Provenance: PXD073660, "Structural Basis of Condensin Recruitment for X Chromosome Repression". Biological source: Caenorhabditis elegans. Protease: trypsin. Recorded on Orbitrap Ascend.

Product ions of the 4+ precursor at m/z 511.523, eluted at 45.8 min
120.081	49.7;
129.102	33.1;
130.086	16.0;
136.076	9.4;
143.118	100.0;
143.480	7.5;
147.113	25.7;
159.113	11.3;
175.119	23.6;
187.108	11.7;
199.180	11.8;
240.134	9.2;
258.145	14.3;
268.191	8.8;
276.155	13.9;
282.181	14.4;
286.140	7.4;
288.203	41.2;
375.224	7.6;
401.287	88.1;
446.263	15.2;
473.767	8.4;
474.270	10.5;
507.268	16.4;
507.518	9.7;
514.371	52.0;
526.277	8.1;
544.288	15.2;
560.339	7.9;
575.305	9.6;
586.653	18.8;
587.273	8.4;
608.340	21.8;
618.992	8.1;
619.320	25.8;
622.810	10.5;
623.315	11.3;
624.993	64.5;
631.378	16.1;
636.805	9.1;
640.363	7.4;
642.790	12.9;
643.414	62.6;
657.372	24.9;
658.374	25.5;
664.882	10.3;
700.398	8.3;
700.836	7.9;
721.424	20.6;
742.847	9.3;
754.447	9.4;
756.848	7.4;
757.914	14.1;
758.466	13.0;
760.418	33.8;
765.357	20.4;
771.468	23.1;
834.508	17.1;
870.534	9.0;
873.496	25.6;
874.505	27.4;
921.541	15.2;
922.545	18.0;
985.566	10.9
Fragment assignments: 143.118 a1, 175.119 y1, 258.145 a2, 286.140 b2, 288.203 y2, 401.287 y3, 507.268 prec-17(4+), 507.518 prec-17(4+) iso1, 514.371 y4, 586.653 y15(3+), 587.273 b10(2+), 624.993 y16(3+), 636.805 b11(2+), 643.414 y5, 664.882 y11(2+), 700.398 y12(2+), 700.836 b12(2+), 754.447 y6-17, 756.848 b13-17(2+), 757.914 y13(2+), 765.357 b13(2+), 771.468 y6, 870.534 y7, 985.566 y8
Candidate sequences:
1. [Carbamidomethyl]-IDDKDASQKDVQELLLR (low)
2. ID[Carbamidomethyl]DKDASQKDVQELLLR (very low)
3. IDDK[Carbamidomethyl]DASQKDVQELLLR (very low)
The doubt is over which residue is modified.
Precursor neutral mass: 2042.063 Da